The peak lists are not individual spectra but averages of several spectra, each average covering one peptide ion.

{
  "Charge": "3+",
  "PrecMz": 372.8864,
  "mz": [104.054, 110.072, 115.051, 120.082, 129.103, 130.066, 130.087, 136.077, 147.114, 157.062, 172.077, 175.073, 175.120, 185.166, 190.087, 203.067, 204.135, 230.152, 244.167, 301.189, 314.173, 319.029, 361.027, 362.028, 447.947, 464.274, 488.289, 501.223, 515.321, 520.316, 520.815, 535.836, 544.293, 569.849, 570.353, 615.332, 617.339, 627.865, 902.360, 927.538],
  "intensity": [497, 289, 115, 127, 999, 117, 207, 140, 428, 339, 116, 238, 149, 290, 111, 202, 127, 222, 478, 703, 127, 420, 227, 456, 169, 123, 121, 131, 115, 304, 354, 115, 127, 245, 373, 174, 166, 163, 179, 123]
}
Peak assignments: 147.114 y1 +K; 244.167 y2 +P; 301.189 y3 +G; 515.321 y5 +TI; 230.152 b2 +TK; 129.103 y1-H2O; 130.087 y1-NH3
Ranking:
* TKIVC[Carbamidomethyl]TIGPK, firm
Formula: C49H89N13O14S; Monoisotopic mass: 1115.6373 Da; Bond coverage: 5 of 9; Protein match: Pyruvate kinase I (pykF, P0AD61); Protein positions: 4-13; Order not shown by the fragments: T1-K2, I3-C5, T6-I7

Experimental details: Sample species: Escherichia coli. The spectra were recorded with HCD fragmentation.